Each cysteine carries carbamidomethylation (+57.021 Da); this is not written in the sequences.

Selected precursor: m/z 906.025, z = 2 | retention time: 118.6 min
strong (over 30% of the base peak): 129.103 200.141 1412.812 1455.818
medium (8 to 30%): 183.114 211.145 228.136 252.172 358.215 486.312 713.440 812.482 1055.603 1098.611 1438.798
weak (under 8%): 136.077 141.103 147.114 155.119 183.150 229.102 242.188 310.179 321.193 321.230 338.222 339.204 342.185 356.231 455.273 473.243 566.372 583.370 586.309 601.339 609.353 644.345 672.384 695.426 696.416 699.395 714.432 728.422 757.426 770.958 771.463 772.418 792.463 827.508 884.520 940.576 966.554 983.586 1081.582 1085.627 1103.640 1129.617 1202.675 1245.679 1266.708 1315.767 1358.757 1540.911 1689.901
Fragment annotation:
- 129.103: y1-H2O
- 136.077: imm. Y
- 147.114: y1
- 200.141: a2
- 228.136: b2
- 310.179: y2
- 338.222: b3-H2O
- 339.204: b3-NH3
- 342.185: int(PML)
- 356.231: b3
- 358.215: int(PLF)
- 455.273: int(PMLL)
- 473.243: y3
- 486.312: int(KPLF)
- 566.372: b5
- 586.309: int(PLFPM)
- 644.345: y4
- 695.426: b6-H2O
- 696.416: b6-NH3
- 699.395: int(PLFPML)
- 713.440: b6
- 757.426: y5
- 792.463: y12^2+
- 1081.582: y8-NH3
- 1098.611: y8
- 1245.679: y9
- 1358.757: y10
- 1438.798: y11-NH3
- 1455.818: y11
Possible identities:
1. NLKPLFPMLLK(carb)YYK 25%
Measured neutral mass: 1810.035 Da

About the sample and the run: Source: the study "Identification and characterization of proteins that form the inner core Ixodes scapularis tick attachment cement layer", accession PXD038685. Species listed for the study: Ixodes scapularis and Oryctolagus cuniculus. Sample conditions: extract: urea protein extract, trypsin digest. Peptides were generated by digestion with trypsin. Acquired on Q Exactive HF.